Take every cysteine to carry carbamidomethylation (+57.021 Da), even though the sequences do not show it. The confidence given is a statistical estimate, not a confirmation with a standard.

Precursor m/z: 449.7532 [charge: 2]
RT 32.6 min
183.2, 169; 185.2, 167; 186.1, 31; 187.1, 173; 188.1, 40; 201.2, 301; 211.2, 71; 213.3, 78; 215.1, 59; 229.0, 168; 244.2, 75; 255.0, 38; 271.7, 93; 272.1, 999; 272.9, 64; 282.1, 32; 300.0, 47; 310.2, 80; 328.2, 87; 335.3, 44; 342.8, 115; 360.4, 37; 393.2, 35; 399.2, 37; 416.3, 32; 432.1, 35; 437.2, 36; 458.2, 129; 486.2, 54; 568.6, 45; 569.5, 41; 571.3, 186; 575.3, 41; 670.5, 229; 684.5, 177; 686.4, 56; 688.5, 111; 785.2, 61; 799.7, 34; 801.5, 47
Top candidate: EVVIADPR (confidence 98%)
Modified residues: none
Chemical formula: C39H67N11O13
Theoretical neutral mass: 897.4920 Da
Mass error: -0.1 ppm
Explained intensity: 53%
Backbone bonds with an ion: 4 of 7
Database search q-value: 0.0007
Taxon: Mus musculus
Peaks accounted for: 201.2: a2 | 211.2: b2-H2O | 229.0: b2 | 255.0: y2-NH3 | 272.1: y2 | 310.2: b3-H2O | 328.2: b3 | 458.2: y4 | 571.3: y5 | 670.5: y6

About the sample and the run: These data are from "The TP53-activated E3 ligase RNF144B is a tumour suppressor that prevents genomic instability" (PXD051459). The origin of the sample is Mus musculus. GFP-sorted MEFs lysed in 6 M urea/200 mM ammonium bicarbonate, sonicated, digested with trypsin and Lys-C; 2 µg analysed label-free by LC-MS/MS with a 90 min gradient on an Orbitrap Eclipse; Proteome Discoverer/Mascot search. Experimental condition: material: oncogene-expressing (E1A, HRas G12V) mouse embryonic fibroblasts; genotype: Rnf144b knockdown (shRNA); medium: DMEM with 10% FBS. Proteins were digested with trypsin. Fragment spectra were generated by HCD and measured on Orbitrap Eclipse. Fragment masses are of low resolution, good to about 0.5 m/z.